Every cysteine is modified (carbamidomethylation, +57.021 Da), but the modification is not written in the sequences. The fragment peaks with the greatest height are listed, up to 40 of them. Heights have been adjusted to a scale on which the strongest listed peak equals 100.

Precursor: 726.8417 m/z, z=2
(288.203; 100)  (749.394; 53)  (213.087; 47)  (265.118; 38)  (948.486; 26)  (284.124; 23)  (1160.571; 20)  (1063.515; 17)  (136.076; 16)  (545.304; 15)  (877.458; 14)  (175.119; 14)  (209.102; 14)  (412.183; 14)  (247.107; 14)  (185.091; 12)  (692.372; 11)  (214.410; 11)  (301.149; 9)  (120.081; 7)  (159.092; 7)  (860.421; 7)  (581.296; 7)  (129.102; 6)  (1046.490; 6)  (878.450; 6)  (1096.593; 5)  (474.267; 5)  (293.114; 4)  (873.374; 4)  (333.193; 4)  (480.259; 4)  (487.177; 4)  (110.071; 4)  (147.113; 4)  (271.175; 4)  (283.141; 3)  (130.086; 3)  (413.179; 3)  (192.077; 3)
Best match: EYPDAQGFAADIR [99%]
Molecular formula: C64H93N17O22
Theoretical neutral mass: 1451.6681 Da
Bonds covered: 10 of 12
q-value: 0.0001
Residues whose order the peaks leave open: E1-Y2, A10-D11
What each peak is: 120.08 is imm F; 136.08 is imm Y; 175.12 is y1; 185.09 is internal PD-CO; 213.09 is internal PD; 265.12 is a2; 271.18 is y2-NH3; 284.12 is internal PDA; 288.20 is y2; 293.11 is b2; 412.18 is internal PDAQ; 474.27 is y4; 487.18 is b4-H2O; 545.30 is y5; 692.37 is y6; 749.39 is y7; 860.42 is y8-NH3; 877.46 is y8; 948.49 is y9; 1046.49 is y10-NH3; 1063.52 is y10; 1160.57 is y11

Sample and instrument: The study covers Bos taurus and Mus musculus. The peptides result from digestion with trypsin. How were the spectra acquired? On Q Exactive HF, using HCD.